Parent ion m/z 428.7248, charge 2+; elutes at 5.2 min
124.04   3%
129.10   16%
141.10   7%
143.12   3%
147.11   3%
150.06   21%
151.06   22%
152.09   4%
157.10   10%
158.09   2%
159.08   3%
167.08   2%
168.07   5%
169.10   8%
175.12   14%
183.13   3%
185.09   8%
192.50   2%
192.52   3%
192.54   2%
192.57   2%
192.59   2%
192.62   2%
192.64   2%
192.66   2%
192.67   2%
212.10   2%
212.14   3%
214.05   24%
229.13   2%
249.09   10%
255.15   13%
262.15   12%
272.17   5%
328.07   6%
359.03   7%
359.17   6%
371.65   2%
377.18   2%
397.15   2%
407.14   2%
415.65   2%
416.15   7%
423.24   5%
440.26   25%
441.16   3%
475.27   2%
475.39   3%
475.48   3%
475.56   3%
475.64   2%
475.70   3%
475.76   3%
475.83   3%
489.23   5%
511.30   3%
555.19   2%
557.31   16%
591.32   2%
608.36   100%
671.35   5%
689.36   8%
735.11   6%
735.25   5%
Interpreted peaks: 175.12 y1 +R | 272.17 y2 +P | 440.26 y4 +PA | 511.30 y5 +A | 608.36 y6 +P | 249.09 b2 +TM[Oxidation] | 158.09 y1-NH3 | 255.15 y2-NH3 | 423.24 y4-NH3 | 591.32 y6-NH3 | 185.09 b2-CH4SO
Putative peptide: TM[Oxidation]PAPAPR [99%]
Mods: oxidation on M2
Precursor mass error: +9.1 ppm
Cleavages seen: 5 of 7
From protein: Regulator of telomere elongation helicase 1 (RTEL1, Q9NZ71)
Residues whose order the peaks leave open: T1-M2, P5-A6

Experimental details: The sample comes from Homo sapiens. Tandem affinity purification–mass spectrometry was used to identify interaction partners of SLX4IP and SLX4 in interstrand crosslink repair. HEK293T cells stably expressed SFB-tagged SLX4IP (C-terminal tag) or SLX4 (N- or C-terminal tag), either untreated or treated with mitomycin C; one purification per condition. The peptides result from digestion with trypsin. The instrument was Q Exactive, and the fragmentation method was HCD.